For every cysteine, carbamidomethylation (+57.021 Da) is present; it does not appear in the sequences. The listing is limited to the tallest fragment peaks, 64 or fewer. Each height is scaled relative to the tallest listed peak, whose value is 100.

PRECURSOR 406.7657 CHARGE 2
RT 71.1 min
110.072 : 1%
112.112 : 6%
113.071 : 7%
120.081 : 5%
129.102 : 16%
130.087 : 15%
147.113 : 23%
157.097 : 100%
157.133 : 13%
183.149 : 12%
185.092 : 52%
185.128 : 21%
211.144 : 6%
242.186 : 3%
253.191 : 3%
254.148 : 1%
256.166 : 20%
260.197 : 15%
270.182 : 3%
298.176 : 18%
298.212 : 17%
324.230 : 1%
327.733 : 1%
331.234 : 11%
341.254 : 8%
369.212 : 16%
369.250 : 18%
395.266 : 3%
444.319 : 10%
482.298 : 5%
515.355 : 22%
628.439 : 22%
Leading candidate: [Delta:H(2)C(2)]-SALALAIK
Conf.: 85%
Other contenders: something unlisted, probability 15%
Theoretical neutral mass: 811.5167 Da | Mass error: +0.1 ppm | Matched intensity: 88% | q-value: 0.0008 | Protein: Proteasome subunit alpha type-4 (PSMA4, P25789) | Position in protein: 188-195 | Taxon: Homo sapiens | Neutral mass: 811.517 Da
Peak identities: {"y1": 147.113, "y2": 260.197, "y3": 331.234, "y4": 444.319, "y5": 515.355, "y6": 628.439, "b2": 185.092, "b3": 298.176, "b4": 369.212, "b5": 482.298, "y1-18": 129.102, "y1-17": 130.087, "y2-18": 242.186, "a2": 157.097, "a3": 270.182, "internal AL-28": 157.133, "internal AL": 185.128, "internal ALA": 256.166, "internal LAL": 298.212, "internal ALAL": 369.250}

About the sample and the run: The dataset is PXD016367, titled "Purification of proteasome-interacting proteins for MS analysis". Organism(s): Homo sapiens. Conditions of this sample: strain: HCT116; material: cells; genotype: PSMD6-EGFP-3xFLAG knock-in (homozygous); treatment: formaldehyde cross-linking 0.2%; extract: anti-FLAG pull-down, FLAG peptide elution. Cleavage enzyme: trypsin. Instrument and fragmentation method: Q Exactive, HCD.